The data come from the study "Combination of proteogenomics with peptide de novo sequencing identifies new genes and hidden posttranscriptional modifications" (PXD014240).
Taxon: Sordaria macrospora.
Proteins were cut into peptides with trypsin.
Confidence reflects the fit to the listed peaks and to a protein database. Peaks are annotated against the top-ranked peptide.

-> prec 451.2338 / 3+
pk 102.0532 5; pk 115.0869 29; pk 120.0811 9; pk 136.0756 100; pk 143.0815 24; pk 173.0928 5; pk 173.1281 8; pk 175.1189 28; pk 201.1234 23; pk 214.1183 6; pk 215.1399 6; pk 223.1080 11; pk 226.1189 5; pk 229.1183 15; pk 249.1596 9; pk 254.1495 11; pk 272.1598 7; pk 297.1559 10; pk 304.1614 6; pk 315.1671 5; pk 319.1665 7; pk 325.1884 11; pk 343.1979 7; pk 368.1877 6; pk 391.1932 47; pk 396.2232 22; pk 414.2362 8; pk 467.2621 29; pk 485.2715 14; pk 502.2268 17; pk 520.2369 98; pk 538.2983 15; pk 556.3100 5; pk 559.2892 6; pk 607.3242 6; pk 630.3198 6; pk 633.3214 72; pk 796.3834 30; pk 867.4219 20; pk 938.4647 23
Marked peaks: imm Y (136.0756), y4 (520.2369), y5 (633.3214), y3 (391.1932), y6 (796.3834), b6-H2O (467.2621), a2 (115.0869), y1 (175.1189), b2 (143.0815), int TV (201.1234), y8 (938.4647), b5-H2O (396.2232), y7 (867.4219), y4-H2O (502.2268), b7-H2O (538.2983), b6 (485.2715), int ATV-H2O (254.1495), b4-H2O (297.1559), b5 (414.2362), int TV-CO (173.1281), int AATV (343.1979), int ATV (272.1598), y2 (304.1614), b3 (214.1183), b7 (556.3100), int AT (173.0928), b4 (315.1671)
Rank 1: AAATVAAYLESER
Reliability: very high, 99%
Next best: nothing close
Mods: none
Molecular formula: C58H94N16O21
Matched intensity: 87%
Bond coverage: 11 of 12
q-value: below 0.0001
Protein match: Uncharacterized protein (SMACR_08773, A0A8S8ZLS8)
Organism: Sordaria macrospora
Neutral mass: 1350.680 Da
Order taken from the database: none